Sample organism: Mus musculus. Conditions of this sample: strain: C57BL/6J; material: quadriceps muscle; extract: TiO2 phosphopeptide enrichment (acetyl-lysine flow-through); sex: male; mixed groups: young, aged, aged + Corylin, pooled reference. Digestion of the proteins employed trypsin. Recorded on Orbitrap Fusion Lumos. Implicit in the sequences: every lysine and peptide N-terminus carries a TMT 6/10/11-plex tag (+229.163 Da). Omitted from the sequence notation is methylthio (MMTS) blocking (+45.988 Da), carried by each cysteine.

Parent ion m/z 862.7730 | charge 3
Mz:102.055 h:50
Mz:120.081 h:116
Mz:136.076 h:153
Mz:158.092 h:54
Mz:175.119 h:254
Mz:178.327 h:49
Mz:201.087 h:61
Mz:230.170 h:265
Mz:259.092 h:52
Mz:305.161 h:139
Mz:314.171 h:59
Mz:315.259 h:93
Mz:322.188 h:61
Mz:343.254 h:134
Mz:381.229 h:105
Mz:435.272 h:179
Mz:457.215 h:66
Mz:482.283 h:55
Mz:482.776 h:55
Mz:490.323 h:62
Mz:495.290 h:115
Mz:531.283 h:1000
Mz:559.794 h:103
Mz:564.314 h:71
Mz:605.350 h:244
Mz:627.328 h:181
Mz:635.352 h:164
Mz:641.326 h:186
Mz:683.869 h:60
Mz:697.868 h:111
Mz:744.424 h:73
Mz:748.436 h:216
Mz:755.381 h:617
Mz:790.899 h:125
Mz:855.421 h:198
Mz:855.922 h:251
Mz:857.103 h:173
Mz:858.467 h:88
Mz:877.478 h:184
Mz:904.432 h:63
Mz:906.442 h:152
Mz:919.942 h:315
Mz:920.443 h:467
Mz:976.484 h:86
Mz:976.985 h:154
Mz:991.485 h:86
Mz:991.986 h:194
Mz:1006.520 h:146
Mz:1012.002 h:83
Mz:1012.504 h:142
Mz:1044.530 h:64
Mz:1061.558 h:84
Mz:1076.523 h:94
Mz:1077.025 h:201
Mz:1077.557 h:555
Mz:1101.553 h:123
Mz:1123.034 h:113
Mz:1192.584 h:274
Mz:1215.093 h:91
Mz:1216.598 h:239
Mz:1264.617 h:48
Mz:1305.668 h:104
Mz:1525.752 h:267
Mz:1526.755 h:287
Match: IFDRNADGYIDAEELAEIFR (high)
Mods: only the fixed ones | Elemental formula: C113[13C]4H177N28[15N]O37 | Explained intensity: 90% | Backbone bonds with an ion: 17 of 19 | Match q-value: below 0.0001 | Protein's organism: Mus musculus | Precursor neutral mass: 2585.297 Da | Order not shown by the fragments: N5-D7
Fragment matches: 102.055 -> immonium E | 120.081 -> immonium F | 136.076 -> immonium Y | 158.092 -> y(1)-NH3 | 175.119 -> y(1) | 201.087 -> AE internal | 230.170 -> tag ion | 259.092 -> EE internal | 305.161 -> y(2)-NH3 | 314.171 -> ELA internal | 315.259 -> a(1) | 322.188 -> y(2) | 343.254 -> b(1) | 381.229 -> b(4)^2+ | 435.272 -> y(3) | 457.215 -> DRNA internal | 490.323 -> b(2) | 531.283 -> b(7)^2+ | 559.794 -> b(8)^2+ | 564.314 -> y(4) | 605.350 -> b(3) | 635.352 -> y(5) | 641.326 -> b(9)^2+ | 697.868 -> b(10)^2+ | 744.424 -> b(4)-NH3 | 748.436 -> y(6) | 755.381 -> b(11)^2+ | 790.899 -> b(12)^2+ | 855.421 -> b(13)^2+ | 855.922 -> b(13)^2+ isotope | 857.103 -> prec-NH3^3+ | 858.467 -> b(5)-NH3 | 877.478 -> y(7) | 904.432 -> y(16)-H2O^2+ | 919.942 -> b(14)^2+ | 920.443 -> b(14)^2+ isotope | 976.484 -> b(15)^2+ | 976.985 -> b(15)^2+ isotope | 991.485 -> y(17)^2+ | 991.986 -> y(17)^2+ isotope | 1006.520 -> y(8) | 1012.002 -> b(16)^2+ | 1012.504 -> b(16)^2+ isotope | 1044.530 -> b(7)-NH3 | 1061.558 -> b(7) | 1076.523 -> b(17)^2+ | 1077.025 -> b(17)^2+ isotope | 1077.557 -> y(9) | 1101.553 -> b(8)-NH3 | 1192.584 -> y(10) | 1264.617 -> b(9)-NH3 | 1305.668 -> y(11) | 1525.752 -> y(13) | 1526.755 -> y(13) isotope